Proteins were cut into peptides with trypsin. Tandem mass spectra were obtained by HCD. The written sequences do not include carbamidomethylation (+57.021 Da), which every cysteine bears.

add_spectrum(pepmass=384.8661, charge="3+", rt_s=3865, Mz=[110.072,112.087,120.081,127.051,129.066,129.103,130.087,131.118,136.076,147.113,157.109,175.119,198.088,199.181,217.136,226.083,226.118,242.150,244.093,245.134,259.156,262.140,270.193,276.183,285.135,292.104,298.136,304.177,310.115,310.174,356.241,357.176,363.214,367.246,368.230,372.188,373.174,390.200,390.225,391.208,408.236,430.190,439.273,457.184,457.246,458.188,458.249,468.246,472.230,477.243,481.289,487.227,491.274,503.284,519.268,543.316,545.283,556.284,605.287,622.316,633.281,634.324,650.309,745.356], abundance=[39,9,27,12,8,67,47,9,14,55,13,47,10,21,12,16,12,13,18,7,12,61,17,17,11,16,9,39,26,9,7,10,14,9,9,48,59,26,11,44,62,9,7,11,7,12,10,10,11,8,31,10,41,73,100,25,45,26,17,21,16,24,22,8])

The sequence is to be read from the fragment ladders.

The precursor at m/z 384.8661 with charge 3+ has a neutral mass of 1151.576 Da.

For the y series, read from the C-terminus and start from water plus a proton (19.018):
y1 147.113: +128.095 = K
y2 262.140: +115.027 = D
y3 390.200: +128.060 = Q
y4 503.284: +113.084 = L/I
y5 634.324: +131.040 = M
Remaining mass between the last y ion and MH+: 518.26 = an unread stretch

b ions in order from the N-terminus, measured from a proton (1.007):
b2 304.177: +303.170 = tentatively F + R, order unknown
b3 391.208: +87.031 = S
b4 519.268: +128.060 = Q
b5 650.309: +131.041 = M

That gives (303.170 Da)SQMLQDK; these steps do not settle the rest. L stands for leucine or isoleucine, which have the same mass.

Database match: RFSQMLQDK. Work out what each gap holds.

303.170: RF, 303.170 by calculation
Total: 1151.576 Da calculated, 1151.576 Da from the precursor.

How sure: 99%
Annotated peaks:
- imm R-17, 112.087
- imm F, 120.081
- y1-18, 129.103
- y1-17, 130.087
- y1, 147.113
- ML-28 internal, 217.136
- LQ internal, 242.150
- QD internal, 244.093
- ML internal, 245.134
- y2, 262.140
- a2, 276.183
- b2, 304.177
- LQD internal, 357.176
- a3, 363.214
- y3-18, 372.188
- y3-17, 373.174
- y3, 390.200
- b3, 391.208
- a4, 491.274
- y4, 503.284
- b4, 519.268
- a5, 622.316
- b5-17, 633.281
- y5, 634.324
- b5, 650.309
- y6-17, 745.356